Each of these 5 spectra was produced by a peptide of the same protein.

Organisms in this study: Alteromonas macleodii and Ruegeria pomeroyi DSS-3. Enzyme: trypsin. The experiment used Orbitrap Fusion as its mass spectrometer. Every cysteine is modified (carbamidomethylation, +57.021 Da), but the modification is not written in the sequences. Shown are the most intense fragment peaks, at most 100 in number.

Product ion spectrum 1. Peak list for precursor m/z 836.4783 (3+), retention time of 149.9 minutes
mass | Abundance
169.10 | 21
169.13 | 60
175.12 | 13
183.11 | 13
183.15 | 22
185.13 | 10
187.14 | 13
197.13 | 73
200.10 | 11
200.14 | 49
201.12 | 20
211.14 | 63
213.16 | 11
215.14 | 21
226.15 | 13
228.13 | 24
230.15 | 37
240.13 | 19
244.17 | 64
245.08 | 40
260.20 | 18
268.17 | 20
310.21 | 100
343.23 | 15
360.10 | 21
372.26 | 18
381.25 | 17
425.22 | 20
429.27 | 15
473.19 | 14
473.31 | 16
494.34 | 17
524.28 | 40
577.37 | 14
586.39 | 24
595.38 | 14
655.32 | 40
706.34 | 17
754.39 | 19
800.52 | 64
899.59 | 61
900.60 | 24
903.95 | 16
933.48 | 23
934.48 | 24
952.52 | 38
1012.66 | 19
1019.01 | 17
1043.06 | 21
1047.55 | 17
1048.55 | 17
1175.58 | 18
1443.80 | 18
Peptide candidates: {"LPVLATLEDLDEDALVTILTKPK": 0.99}
Peak annotations:
244.17  y2 +PK
372.26  y3 +K
473.31  y4 +T
586.39  y5 +L
800.52  y7 +TI
899.59  y8 +V
1012.66  y9 +L
1043.06  y19^2+
211.14  b2 +LP
310.21  b3 +V
494.34  b5 +LA
595.38  b6 +T
952.52  b9 +LED
226.15  y2-H2O
577.37  b6-H2O
183.15  a2
343.23  int. LTK
360.10  int. DED
381.25  int. PVLA
429.27  int. TILT
473.19  int. EDLD

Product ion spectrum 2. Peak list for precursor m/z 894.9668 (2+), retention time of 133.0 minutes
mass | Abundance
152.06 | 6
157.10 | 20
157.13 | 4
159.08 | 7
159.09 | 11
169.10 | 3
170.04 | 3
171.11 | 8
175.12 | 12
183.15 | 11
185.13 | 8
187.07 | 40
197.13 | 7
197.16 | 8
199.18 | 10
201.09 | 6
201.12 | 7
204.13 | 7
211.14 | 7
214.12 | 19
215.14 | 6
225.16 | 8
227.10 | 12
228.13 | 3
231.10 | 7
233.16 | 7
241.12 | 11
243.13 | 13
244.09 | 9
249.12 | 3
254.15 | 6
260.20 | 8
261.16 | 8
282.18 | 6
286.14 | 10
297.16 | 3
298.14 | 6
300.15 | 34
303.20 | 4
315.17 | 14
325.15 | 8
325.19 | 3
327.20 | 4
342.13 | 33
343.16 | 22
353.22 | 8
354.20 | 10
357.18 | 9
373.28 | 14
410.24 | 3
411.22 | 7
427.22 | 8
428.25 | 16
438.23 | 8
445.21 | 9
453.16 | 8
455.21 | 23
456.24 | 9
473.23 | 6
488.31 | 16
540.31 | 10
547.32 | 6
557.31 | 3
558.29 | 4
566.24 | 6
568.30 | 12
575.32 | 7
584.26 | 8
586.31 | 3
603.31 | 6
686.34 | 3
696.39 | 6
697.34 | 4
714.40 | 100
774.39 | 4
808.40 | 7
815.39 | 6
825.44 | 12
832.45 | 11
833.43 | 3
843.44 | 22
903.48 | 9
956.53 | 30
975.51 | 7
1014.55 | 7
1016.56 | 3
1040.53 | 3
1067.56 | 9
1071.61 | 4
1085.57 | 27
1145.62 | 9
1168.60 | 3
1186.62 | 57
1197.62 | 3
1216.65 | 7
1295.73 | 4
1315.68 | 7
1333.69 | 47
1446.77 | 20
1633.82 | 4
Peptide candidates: {"GVGELFTELEPEDLLK": 0.99}
Peak annotations:
260.20  y2 +LK
373.28  y3 +L
488.31  y4 +D
714.40  y6 +PE
843.44  y7 +E
956.53  y8 +L
1085.57  y9 +E
1186.62  y10 +T
1333.69  y11 +F
1446.77  y12 +L
157.10  b2 +GV
214.12  b3 +G
343.16  b4 +E
456.24  b5 +L
603.31  b6 +F
696.39  y6-H2O
1067.56  y9-H2O
1315.68  y11-H2O
325.15  b4-H2O
438.23  b5-H2O
815.39  b8-H2O
315.17  a4
428.25  a5
575.32  a6
159.08  int. GE-CO
187.07  int. GE
215.14  int. EL-CO
227.10  int. EP
231.10  int. TE
233.16  int. LF-CO
243.13  int. EL
249.12  int. FT
261.16  int. LF
286.14  int. VGE
300.15  int. GEL
342.13  int. PED
455.21  int. PEDL
568.30  int. PEDLL

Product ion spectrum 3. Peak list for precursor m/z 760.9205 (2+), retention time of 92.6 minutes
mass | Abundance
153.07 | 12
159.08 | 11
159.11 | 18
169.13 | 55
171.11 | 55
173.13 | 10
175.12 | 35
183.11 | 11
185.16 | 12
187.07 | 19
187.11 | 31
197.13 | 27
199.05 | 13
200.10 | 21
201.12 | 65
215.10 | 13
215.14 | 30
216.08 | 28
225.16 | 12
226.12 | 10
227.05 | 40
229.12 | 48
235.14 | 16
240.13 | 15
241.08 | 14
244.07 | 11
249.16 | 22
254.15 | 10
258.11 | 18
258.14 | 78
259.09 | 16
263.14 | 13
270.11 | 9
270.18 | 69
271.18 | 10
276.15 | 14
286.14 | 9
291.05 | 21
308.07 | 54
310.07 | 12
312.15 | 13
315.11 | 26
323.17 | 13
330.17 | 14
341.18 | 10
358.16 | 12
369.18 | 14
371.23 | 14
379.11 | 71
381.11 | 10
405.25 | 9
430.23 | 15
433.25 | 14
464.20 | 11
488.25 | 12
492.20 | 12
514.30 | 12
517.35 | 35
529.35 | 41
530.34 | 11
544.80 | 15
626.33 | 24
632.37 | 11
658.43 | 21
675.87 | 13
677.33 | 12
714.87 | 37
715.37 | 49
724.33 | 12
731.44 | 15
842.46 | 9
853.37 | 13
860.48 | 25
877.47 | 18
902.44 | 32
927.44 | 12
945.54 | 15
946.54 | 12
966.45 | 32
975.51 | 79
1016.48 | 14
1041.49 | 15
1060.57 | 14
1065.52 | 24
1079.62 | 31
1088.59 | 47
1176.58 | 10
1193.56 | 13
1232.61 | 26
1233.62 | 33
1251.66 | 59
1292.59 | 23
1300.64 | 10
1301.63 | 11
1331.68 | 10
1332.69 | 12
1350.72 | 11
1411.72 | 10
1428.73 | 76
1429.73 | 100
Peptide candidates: {"GIVYIDEVDKITR": 0.99}
Peak annotations:
175.12  y1 +R
517.35  y4 +KIT
632.37  y5 +D
731.44  y6 +V
860.48  y7 +E
975.51  y8 +D
1088.59  y9 +I
544.80  y9^2+
1251.66  y10 +Y
626.33  y10^2+
1350.72  y11 +V
675.87  y11^2+
171.11  b2 +GI
270.18  b3 +V
433.25  b4 +Y
842.46  y7-H2O
405.25  a4
358.16  int. IDE
Looks chimeric with: CM(ox)AISVAVPVGDDTADRLIEK (3+), giving y2 276.15, b2 308.07, b3 379.11, b4 492.20, y5 658.43, y9 1060.57, y11 1232.61, y12 1331.68, y13 1428.73

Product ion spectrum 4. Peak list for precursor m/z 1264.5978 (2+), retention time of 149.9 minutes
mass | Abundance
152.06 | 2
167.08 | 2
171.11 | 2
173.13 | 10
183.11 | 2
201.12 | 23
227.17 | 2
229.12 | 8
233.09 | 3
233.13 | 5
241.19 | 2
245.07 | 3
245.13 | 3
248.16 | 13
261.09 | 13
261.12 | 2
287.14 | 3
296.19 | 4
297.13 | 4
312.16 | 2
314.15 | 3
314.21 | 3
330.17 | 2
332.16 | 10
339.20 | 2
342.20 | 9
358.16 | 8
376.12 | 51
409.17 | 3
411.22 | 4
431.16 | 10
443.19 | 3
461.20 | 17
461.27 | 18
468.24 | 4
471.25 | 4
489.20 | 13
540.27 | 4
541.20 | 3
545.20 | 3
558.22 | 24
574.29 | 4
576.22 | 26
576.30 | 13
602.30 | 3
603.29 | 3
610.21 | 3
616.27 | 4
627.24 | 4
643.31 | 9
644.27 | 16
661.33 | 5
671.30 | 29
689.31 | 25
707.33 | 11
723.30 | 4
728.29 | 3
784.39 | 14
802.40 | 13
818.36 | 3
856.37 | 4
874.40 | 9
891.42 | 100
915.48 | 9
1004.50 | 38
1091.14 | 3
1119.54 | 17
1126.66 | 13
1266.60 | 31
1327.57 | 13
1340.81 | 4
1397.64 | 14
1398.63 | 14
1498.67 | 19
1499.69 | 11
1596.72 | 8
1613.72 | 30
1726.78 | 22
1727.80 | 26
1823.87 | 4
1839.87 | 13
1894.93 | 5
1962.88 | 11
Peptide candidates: {"SIMEDILLDTMFDLPSMDNVTK": 0.95}
Peak annotations:
248.16  y2 +TK
461.27  y4 +NV
576.30  y5 +D
707.33  y6 +M
891.42  y8 +PS
1004.50  y9 +L
1119.54  y10 +D
1266.60  y11 +F
1397.64  y12 +M
1498.67  y13 +T
1613.72  y14 +D
1726.78  y15 +L
1839.87  y16 +L
201.12  b2 +SI
332.16  b3 +M
461.20  b4 +E
576.22  b5 +D
689.31  b6 +I
802.40  b7 +L
915.48  b8 +L
874.40  y8-NH3
183.11  b2-H2O
314.15  b3-H2O
443.19  b4-H2O
558.22  b5-H2O
671.30  b6-H2O
784.39  b7-H2O
173.13  a2
227.17  int. IL
229.12  int. DI
233.09  int. TM
245.07  int. ED
245.13  int. IM
261.09  int. ME
312.16  int. LDT-H2O
330.17  int. LDT
342.20  int. DIL
358.16  int. EDI
376.12  int. MED
431.16  int. PSMD
545.20  int. PSMDN
644.27  int. PSMDNV
1727.80  y15 iso1

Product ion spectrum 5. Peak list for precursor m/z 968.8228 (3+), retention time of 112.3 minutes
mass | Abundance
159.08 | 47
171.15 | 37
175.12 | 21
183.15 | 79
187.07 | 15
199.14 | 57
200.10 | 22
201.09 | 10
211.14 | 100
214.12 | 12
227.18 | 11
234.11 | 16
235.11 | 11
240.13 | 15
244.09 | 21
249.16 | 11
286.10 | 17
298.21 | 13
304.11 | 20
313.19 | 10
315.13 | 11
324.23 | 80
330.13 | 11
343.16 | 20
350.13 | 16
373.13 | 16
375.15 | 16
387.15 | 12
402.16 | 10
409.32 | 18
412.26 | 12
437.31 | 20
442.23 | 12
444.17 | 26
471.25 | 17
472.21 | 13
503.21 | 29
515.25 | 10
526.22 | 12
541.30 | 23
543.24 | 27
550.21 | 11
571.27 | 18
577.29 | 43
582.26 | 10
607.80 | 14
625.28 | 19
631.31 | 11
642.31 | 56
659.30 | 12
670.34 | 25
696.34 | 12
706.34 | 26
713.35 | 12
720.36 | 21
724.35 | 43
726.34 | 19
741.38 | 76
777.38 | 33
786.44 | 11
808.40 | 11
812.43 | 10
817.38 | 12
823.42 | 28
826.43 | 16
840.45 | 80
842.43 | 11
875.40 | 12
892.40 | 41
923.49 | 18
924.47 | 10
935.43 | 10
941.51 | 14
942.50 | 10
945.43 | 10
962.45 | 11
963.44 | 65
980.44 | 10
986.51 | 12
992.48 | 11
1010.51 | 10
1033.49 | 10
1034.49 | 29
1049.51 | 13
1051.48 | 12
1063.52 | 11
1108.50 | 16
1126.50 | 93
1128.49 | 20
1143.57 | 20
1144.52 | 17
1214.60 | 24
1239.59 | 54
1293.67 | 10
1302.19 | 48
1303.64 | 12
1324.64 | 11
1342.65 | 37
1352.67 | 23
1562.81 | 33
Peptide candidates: {"VVVNEEAVTSDAQPLLIYADAEKGSASAG": 0.99}
Peak annotations:
234.11  y3 +SAG
577.29  y7
706.34  y8 +E
777.38  y9 +A
892.40  y10 +D
963.44  y11 +A
1126.50  y12 +Y
1239.59  y13 +I
1352.67  y14 +L
1562.81  y16 +PL
199.14  b2 +VV
298.21  b3 +V
412.26  b4 +N
541.30  b5 +E
670.34  b6 +E
741.38  b7 +A
840.45  b8 +V
1214.60  b12
1342.65  b13 +Q
945.43  y11-H2O
724.35  b7-NH3
823.42  b8-NH3
923.49  b9-H2O
924.47  b9-NH3
1010.51  b10-H2O
1324.64  b13-H2O
171.15  a2
159.08  int. SA
183.15  int. PL-CO
187.07  int. DA
200.10  int. AQ
201.09  int. EA
211.14  int. PL
214.12  int. VN
227.18  int. LL
235.11  int. YA
286.10  int. TSD-H2O
304.11  int. TSD
313.19  int. VVN
315.13  int. DAQ
324.23  int. PLL
330.13  int. EEA
343.16  int. VNE
350.13  int. YAD
373.13  int. NEE
375.15  int. TSDA
387.15  int. ADAE
402.16  int. SDAQ
437.31  int. PLLI
442.23  int. VVNE
444.17  int. NEEA
472.21  int. VNEE

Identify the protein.
ATP-dependent Clp protease ATP-binding subunit ClpX (clpX, Q5LUP9, Ruegeria pomeroyi).

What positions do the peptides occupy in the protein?
GIVYIDEVDKITR (179-191), GVGELFTELEPEDLLK (280-295), LPVLATLEDLDEDALVTILTKPK (306-328), SIMEDILLDTMFDLPSMDNVTK (372-393), VVVNEEAVTSDAQPLLIYADAEKGSASAG (394-422).

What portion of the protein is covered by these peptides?
24% (103 of 422 residues).